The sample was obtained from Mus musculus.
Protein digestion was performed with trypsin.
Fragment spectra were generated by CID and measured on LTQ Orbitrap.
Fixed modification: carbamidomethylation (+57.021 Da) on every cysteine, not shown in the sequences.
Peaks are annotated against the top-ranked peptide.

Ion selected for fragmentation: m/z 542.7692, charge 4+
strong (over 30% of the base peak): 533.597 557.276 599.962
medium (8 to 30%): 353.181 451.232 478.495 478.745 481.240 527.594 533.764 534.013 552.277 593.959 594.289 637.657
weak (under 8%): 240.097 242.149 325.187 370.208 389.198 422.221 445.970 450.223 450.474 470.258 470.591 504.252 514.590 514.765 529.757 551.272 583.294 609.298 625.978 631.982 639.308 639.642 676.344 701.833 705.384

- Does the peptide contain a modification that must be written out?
  Modified: yes (oxidation to kynurenine on W7).

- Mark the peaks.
  514.765  y(9)^2
583.294  y(10)^2
389.198  y(10)^3
422.221  y(11)^3
676.344  y(12)^2
451.232  y(12)^3
514.590  y(13)^3
533.597  y(14)^3
557.276  y(15)^3
599.962  y(16)^3
450.223  y(16)^4
637.657  y(17)^3
478.495  y(17)^4
240.097  b(2)-H2O
353.181  b(3)-H2O
481.240  b(4)-H2O
552.277  b(5)-H2O
609.298  b(6)-H2O
242.149  QL internal
370.208  QLQ internal
450.474  y(16)^4+i
478.745  y(17)^4+i

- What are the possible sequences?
  EQLQAGW[+3.9949]SVHPGAQTDRQR
Confidence: fairly confident
Alternatives: n/a